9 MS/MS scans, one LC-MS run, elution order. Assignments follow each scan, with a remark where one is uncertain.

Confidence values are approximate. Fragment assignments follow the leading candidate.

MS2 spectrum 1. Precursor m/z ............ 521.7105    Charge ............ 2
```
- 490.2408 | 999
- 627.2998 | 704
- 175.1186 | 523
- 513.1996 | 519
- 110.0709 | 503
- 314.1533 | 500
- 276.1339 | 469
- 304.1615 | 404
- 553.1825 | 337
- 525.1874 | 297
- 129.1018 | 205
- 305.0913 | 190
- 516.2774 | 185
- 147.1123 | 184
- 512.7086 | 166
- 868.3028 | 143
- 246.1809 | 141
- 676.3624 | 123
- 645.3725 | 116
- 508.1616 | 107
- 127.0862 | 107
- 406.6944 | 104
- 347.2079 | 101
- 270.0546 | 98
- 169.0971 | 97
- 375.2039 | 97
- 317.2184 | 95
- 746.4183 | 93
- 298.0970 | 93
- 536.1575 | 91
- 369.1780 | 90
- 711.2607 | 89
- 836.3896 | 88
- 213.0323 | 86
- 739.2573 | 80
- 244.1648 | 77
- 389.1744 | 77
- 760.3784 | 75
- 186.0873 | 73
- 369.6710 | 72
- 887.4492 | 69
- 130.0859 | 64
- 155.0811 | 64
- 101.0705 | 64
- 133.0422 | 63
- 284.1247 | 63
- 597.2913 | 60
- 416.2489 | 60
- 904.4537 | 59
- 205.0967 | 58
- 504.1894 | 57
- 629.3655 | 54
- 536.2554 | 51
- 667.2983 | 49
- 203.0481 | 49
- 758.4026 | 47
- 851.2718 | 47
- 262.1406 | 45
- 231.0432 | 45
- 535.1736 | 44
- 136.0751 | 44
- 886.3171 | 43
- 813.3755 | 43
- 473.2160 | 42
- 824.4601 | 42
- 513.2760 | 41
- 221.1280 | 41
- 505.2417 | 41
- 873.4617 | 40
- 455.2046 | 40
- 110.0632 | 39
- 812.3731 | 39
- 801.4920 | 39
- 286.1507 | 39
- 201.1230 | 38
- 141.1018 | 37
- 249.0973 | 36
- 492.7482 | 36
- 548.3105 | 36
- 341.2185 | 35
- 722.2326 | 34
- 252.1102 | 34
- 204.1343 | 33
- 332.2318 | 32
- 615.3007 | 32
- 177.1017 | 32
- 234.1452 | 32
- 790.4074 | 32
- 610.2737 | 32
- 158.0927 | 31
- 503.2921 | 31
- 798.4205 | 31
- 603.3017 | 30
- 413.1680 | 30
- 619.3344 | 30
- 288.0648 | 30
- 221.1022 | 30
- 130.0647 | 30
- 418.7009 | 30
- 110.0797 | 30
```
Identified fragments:
101.0705 → imm. Q
110.0709 → imm. H
158.0927 → y1-NH3
175.1186 → y1
186.0873 → internal GQ
203.0481 → a2
213.0323 → b2-H2O
231.0432 → b2
270.0546 → b3-H2O
286.1507 → y2-H2O
288.0648 → b3
304.1615 → y2
314.1533 → y4++
369.1780 → y5-H2O++
369.6710 → y5-NH3++
406.6944 → y6++
473.2160 → y3-NH3
490.2408 → y3
512.7086 → prec-H2O++
513.1996 → prec-NH3++
525.1874 → a5
535.1736 → b5-H2O
536.1575 → b5-NH3
553.1825 → b5
610.2737 → y4-NH3
627.2998 → y4
722.2326 → b6-NH3
739.2573 → b6
812.3731 → y6
851.2718 → b7-NH3
868.3028 → b7
ID: C[+39.9949]SGQHWER, 0.75

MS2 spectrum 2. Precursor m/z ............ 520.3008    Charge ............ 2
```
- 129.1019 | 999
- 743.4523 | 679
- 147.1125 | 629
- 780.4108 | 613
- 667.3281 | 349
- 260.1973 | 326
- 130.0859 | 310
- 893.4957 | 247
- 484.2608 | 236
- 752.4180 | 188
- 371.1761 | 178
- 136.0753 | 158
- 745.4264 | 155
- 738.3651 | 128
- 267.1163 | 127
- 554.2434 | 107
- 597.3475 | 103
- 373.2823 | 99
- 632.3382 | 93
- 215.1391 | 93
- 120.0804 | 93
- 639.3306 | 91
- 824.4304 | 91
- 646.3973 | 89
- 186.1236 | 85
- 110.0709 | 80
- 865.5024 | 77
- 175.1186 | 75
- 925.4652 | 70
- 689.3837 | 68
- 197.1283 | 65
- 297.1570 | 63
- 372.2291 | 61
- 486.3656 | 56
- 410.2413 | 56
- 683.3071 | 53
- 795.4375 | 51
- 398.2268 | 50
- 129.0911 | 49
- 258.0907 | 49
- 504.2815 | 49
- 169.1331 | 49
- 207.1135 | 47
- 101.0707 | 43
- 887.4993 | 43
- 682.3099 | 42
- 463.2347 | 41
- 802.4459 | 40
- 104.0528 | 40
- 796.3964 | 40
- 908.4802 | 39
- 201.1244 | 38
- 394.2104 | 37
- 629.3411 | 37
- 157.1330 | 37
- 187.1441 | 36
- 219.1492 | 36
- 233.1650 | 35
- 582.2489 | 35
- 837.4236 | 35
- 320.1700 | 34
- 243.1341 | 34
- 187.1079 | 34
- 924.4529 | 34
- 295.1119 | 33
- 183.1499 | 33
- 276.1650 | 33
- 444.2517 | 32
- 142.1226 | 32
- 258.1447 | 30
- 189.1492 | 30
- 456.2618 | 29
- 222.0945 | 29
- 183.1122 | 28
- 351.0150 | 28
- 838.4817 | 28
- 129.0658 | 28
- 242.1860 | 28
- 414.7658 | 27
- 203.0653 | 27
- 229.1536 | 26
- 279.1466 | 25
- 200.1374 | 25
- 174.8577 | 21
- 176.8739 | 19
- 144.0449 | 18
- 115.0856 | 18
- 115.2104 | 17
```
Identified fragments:
129.1019 → y1-H2O
130.0859 → y1-NH3
147.1125 → y1
186.1236 → internal GK
242.1860 → y2-H2O
258.0907 → internal PC[+57.0215]
260.1973 → y2
279.1466 → b3-H2O
297.1570 → b3
371.1761 → internal PC[+57.0215]I
372.2291 → y6++
373.2823 → y3
394.2104 → b4
484.2608 → internal PC[+57.0215]II
486.3656 → y4
554.2434 → b5
597.3475 → internal PC[+57.0215]III
639.3306 → a6
646.3973 → y5
667.3281 → b6
743.4523 → y6
752.4180 → a7
780.4108 → b7
865.5024 → a8
893.4957 → b8
ID: [-18.0106]-EGKPC[+57.0215]IIIK, 0.70

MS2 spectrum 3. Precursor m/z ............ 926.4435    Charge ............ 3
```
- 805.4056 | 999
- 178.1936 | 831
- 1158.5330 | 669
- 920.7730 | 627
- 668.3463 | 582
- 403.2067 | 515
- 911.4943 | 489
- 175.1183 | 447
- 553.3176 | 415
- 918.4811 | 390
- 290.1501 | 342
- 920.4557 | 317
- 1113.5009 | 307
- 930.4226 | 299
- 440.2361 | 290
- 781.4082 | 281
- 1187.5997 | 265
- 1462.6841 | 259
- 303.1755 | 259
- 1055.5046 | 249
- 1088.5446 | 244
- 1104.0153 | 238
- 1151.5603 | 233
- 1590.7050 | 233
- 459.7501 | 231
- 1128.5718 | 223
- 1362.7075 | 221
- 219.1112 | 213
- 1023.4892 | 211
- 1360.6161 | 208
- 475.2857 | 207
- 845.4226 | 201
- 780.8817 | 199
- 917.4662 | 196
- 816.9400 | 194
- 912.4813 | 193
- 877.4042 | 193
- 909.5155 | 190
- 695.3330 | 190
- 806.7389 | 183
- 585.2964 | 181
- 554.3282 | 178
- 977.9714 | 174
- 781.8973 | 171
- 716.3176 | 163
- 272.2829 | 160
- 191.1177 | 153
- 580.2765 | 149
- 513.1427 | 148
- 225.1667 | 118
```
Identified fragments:
175.1183 → y1
303.1755 → y2
403.2067 → y6++
440.2361 → y3
459.7501 → y7++
553.3176 → y4
580.2765 → y9-NH3++
585.2964 → b10-H2O++
668.3463 → y5
716.3176 → b6
805.4056 → y6
806.7389 → y20+++
918.4811 → y7
920.7730 → prec-NH3+++
930.4226 → b16++
1055.5046 → b18++
1088.5446 → b9
1104.0153 → b19-H2O++
1187.5997 → b10
1360.6161 → y11
1590.7050 → y13
ID: EDDSIRPFKVETSD[-18.0106]EEIHDLHQR, 0.45; EDDSIRPFKVETS[-18.0106]DEEIHDLHQR, 0.15; EDDSIRPFKVETSDE[-18.0106]EIHDLHQR, 0.10; EDDSIRPFKVETSDEE[-18.0106]IHDLHQR, 0.10
The fragments leave the site open.

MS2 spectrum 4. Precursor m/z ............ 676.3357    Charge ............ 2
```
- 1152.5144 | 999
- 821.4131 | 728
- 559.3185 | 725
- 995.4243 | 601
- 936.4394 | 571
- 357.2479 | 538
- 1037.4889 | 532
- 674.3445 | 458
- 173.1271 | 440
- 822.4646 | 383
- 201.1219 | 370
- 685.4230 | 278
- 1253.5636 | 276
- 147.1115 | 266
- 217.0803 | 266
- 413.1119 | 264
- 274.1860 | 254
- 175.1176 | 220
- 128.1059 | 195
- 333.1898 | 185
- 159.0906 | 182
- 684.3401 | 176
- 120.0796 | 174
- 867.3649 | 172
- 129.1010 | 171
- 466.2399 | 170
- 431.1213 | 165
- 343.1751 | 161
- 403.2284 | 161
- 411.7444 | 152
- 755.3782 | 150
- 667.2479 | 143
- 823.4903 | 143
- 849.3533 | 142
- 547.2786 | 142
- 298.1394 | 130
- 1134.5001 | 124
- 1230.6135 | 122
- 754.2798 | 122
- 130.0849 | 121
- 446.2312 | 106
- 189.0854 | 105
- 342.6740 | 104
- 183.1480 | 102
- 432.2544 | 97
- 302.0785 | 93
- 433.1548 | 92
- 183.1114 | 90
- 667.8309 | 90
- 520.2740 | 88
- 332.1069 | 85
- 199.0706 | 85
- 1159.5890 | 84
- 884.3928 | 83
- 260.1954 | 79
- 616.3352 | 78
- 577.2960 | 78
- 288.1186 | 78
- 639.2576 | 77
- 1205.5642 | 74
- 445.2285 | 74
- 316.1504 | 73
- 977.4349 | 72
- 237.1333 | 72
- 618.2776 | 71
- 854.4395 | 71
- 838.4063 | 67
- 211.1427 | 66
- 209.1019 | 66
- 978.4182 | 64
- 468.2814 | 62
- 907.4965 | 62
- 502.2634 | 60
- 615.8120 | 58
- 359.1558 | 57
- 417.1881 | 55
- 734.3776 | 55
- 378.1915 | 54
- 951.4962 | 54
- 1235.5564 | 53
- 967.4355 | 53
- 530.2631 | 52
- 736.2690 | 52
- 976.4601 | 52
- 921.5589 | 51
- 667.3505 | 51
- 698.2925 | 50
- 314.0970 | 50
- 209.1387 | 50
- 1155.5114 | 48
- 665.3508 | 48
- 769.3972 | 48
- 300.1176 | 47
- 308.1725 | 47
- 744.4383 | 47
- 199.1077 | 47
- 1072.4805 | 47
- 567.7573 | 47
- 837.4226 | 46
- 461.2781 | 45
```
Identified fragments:
129.1010 → y1-H2O
130.0849 → y1-NH3
147.1115 → y1
260.1954 → y2
288.1186 → internal GTE
302.0785 → b3
357.2479 → y3
403.2284 → y7-NH3++
411.7444 → y7++
413.1119 → b4-H2O
431.1213 → b4
461.2781 → y8++
466.2399 → internal HSLQ
468.2814 → y4-NH3
639.2576 → a6
667.2479 → b6
685.4230 → y6
736.2690 → b7-H2O
754.2798 → b7
849.3533 → b8-H2O
867.3649 → b8
995.4243 → b9
1205.5642 → b11
ID: C[+39.9949]GTEVHSLQPLK, 0.70

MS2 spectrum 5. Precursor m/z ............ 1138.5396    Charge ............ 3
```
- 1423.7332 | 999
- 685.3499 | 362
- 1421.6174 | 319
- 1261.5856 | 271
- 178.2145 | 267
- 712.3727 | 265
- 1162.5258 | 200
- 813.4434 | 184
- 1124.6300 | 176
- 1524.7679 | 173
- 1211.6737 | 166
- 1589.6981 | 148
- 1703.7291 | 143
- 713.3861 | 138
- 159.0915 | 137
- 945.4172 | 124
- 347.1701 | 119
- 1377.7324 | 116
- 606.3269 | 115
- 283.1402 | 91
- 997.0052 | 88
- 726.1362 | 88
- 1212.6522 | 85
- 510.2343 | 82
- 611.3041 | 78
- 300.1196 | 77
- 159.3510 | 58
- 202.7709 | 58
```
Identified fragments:
159.0915 → imm. W
283.1402 → internal PAN
300.1196 → internal PDS
347.1701 → b3
510.2343 → b4
606.3269 → y12++
611.3041 → internal PDSPTI
685.3499 → y7
712.3727 → y14++
813.4434 → y8
945.4172 → b16++
997.0052 → y19++
1124.6300 → y11
1162.5258 → b10
1211.6737 → y12
1261.5856 → b11
1421.6174 → b12
1423.7332 → y14
1524.7679 → y15
1589.6981 → b14
1703.7291 → b15
ID: AFQYVETHGEVC[+57.0215]PANWTPDSPTIKPS[+27.9949]PAASK, 0.20; AFQYVETHGEVC[+57.0215]PANWTPDSPTIKPSPAAS[+27.9949]K, 0.20
The fragments leave the site open.

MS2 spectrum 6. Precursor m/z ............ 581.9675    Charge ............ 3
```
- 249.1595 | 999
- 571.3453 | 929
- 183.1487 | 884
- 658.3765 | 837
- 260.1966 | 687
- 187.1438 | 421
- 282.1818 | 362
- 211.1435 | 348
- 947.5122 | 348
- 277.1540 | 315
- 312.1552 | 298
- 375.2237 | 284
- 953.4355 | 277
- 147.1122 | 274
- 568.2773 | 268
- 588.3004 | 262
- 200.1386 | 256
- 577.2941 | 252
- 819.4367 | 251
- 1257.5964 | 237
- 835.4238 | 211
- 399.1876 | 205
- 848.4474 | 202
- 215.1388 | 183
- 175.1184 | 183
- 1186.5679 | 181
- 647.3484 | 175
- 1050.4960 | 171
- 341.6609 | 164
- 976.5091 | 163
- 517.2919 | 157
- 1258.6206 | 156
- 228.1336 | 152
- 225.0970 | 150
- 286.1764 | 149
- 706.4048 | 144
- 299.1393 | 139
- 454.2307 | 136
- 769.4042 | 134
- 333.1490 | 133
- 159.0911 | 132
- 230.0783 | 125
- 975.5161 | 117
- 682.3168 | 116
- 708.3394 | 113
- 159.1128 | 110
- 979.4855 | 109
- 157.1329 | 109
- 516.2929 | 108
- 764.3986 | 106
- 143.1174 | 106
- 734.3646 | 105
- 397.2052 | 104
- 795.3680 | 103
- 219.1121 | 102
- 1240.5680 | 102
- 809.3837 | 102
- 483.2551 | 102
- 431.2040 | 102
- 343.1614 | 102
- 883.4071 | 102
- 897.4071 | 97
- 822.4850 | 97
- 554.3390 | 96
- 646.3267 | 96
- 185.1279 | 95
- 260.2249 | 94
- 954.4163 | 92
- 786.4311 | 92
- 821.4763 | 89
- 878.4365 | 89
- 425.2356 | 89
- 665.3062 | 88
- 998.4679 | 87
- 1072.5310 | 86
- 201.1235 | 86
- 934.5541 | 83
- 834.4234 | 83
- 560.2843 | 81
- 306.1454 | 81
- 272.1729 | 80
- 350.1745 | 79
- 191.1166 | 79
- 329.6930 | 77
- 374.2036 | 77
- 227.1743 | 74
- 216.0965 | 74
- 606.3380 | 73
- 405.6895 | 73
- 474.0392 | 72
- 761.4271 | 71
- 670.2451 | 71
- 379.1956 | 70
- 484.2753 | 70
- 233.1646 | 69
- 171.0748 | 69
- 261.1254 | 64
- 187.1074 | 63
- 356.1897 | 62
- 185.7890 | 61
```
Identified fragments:
147.1122 → y1
249.1595 → a2
260.1966 → y2
277.1540 → b2
282.1818 → internal PIA
286.1764 → y5++
312.1552 → internal PVD
329.6930 → y6++
374.2036 → b3
375.2237 → y3
397.2052 → internal PIAN[+0.9840]
399.1876 → internal SPVD
425.2356 → internal PVDI
454.2307 → internal PIAN[+0.9840]G
571.3453 → y5
658.3765 → y6
734.3646 → y14++
769.4042 → y7-NH3
786.4311 → y7
1186.5679 → y11
1240.5680 → y12-NH3
1257.5964 → y12
ID: LYPIAN[+0.9840]GNNQSPVDIK, 0.40; LYPIANGN[+0.9840]NQSPVDIK, 0.30; LYPIANGNN[+0.9840]QSPVDIK, 0.25
The fragments leave the site open.

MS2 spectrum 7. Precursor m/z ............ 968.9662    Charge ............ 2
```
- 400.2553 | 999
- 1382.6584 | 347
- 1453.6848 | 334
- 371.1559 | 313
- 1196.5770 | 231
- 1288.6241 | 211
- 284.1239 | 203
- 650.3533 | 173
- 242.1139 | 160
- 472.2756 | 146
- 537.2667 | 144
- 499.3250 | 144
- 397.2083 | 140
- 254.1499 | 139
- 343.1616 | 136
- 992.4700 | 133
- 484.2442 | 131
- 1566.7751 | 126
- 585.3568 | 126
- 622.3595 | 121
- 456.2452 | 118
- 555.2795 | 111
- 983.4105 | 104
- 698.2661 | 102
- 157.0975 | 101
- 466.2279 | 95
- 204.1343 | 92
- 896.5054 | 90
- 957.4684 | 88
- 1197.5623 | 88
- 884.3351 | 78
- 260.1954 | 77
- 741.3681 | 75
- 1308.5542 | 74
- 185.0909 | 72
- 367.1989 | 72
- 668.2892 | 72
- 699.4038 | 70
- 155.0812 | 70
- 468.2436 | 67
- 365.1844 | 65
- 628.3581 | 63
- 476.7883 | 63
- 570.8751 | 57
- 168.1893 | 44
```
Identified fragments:
155.0812 → internal PG
157.0975 → a2
185.0909 → b2
242.1139 → b3
254.1499 → internal VPG
284.1239 → internal PGE
343.1616 → a4
371.1559 → b4
397.2083 → internal PGEL
400.2553 → y4
456.2452 → a5
466.2279 → b5-H2O
468.2436 → internal PGELA
484.2442 → b5
499.3250 → y5
537.2667 → b6-H2O
555.2795 → b6
628.3581 → y6
699.4038 → y7
741.3681 → b7
1196.5770 → y12
1382.6584 → y13
1453.6848 → y14
1566.7751 → y15
ID: SPGELAWD[-18.0106]AAEEAEVPGVK, 0.60; SPGELAWDAAE[-18.0106]EAEVPGVK, 0.15; SPGELAWDAAEE[-18.0106]AEVPGVK, 0.15
The fragments leave the site open.

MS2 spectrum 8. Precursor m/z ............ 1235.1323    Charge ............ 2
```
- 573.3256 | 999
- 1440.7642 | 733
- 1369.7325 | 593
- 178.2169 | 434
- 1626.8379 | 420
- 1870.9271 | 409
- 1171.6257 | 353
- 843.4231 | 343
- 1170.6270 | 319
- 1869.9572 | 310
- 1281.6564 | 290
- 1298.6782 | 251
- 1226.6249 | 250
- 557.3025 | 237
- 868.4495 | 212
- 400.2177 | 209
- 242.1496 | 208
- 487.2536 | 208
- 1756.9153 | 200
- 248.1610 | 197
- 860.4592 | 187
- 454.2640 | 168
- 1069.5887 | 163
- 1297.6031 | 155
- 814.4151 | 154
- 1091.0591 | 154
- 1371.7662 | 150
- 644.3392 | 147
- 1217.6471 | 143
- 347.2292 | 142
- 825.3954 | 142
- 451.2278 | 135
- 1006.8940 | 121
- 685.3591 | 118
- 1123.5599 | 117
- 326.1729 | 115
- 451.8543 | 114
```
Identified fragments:
242.1496 → internal LQ
248.1610 → y2
326.1729 → internal PEV
347.2292 → y3
400.2177 → b4
487.2536 → b5
573.3256 → y5
685.3591 → y13++
825.3954 → b8-H2O
843.4231 → b8
1069.5887 → y10
1091.0591 → y20-NH3++
1170.6270 → y11
1171.6257 → y11 13C
1226.6249 → prec-NH3++
1281.6564 → y12-NH3
1298.6782 → y12
1369.7325 → y13
1440.7642 → y14
1626.8379 → y15
1869.9572 → y17
ID: SALQSINEWAAQTTD[-18.0106]GKLPEVTK, 0.60; SALQSINEWAAQTT[-18.0106]DGKLPEVTK, 0.25
The fragments leave the site open.

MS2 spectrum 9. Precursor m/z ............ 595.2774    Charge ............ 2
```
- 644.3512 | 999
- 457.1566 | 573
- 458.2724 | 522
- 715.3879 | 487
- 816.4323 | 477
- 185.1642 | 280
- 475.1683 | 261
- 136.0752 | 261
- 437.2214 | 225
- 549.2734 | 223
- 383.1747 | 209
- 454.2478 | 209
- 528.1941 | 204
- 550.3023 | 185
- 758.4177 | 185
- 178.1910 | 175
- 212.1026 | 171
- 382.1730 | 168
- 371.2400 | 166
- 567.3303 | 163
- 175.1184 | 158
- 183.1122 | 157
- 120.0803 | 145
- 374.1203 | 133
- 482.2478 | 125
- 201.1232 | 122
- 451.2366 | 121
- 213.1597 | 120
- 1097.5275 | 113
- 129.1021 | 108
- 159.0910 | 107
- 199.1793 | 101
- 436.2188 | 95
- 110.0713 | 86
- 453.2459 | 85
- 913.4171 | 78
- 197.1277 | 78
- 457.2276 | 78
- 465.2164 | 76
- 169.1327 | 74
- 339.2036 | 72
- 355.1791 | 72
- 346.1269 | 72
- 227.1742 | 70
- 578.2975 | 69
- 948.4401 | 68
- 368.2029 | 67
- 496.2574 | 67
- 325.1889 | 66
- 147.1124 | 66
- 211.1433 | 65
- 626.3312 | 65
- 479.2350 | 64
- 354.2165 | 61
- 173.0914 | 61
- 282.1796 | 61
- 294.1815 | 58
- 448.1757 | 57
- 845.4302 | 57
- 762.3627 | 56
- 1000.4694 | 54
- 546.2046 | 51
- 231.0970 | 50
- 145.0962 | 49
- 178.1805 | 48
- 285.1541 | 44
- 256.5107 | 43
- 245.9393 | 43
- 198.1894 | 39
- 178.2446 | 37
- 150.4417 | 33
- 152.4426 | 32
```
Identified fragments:
145.0962 → internal TA-CO
159.0910 → imm. W
169.1327 → internal PV-CO
173.0914 → internal TA
175.1184 → y1
183.1122 → internal VT-H2O
197.1277 → internal PV
201.1232 → internal VT
346.1269 → a3
354.2165 → y3-NH3
371.2400 → y3
374.1203 → b3
457.1566 → b4-H2O
458.2724 → y4
475.1683 → b4
528.1941 → b5-H2O
546.2046 → b5
644.3512 → y5
715.3879 → y6
816.4323 → y7
ID: C[+39.9949]MVTAWSPVR, 0.70

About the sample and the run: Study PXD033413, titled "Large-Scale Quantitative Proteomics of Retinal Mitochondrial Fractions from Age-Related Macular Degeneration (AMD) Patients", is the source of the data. Species: Homo sapiens. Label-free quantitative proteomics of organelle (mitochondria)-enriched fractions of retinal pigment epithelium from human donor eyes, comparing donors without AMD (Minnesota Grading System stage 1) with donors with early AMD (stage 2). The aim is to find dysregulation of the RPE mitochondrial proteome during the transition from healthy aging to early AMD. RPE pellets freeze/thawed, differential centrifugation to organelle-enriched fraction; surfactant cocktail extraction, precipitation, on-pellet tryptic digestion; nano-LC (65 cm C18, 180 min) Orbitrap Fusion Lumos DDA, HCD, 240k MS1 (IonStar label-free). Experimental condition: material: retinal pigment epithelium, organelle-enriched fraction; clinical group: no AMD (Minnesota Grading System stage 1). Proteolysis was carried out with trypsin. Acquisition instrument: Orbitrap Fusion Lumos.